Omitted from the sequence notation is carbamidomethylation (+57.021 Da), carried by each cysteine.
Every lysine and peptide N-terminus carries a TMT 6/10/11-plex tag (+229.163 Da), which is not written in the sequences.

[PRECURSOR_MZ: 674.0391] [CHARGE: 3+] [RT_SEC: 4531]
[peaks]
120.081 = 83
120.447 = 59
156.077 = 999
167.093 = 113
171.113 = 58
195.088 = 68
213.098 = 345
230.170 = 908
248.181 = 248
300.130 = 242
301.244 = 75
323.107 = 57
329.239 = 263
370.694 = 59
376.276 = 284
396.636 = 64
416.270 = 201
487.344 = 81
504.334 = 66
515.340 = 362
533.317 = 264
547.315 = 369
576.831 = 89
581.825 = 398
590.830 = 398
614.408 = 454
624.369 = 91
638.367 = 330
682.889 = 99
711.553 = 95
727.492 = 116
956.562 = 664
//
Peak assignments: 156.077 y1 | 213.098 y2 | 300.130 y3 | 329.239 b1 | 416.270 b2 | 515.340 b3 | 614.408 b4 | 727.492 b5 | 956.562 b8 | 547.315 b9++ | 590.830 b10++ | 682.889 b12++ | 195.088 y2-H2O | 581.825 b10-H2O++ | 638.367 b11-H2O++ | 301.244 a1 | 487.344 a3 | 171.113 internal LG | 230.170 cleaved tag
Suggested sequence: VSVVLGGDHSLAVGSISGH
Certainty: almost certain
Other contenders: none in contention
Modifications: only the fixed ones
Theoretical neutral mass: 2019.0952 Da
Precursor error: +0.1 ppm
Cleavages seen: 12 of 18
Protein: Arginase-1 (Arg1, Q61176)
Protein positions: 93-111
Taxon: Mus musculus
Measured neutral mass: 2019.095 Da
Termini: one end was not made by the enzyme

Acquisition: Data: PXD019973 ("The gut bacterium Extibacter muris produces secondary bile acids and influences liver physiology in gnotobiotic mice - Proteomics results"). Sample organism: Mus musculus. Sample conditions: material: liver. Peptides were generated by digestion with trypsin. The peptides were measured on Q Exactive HF.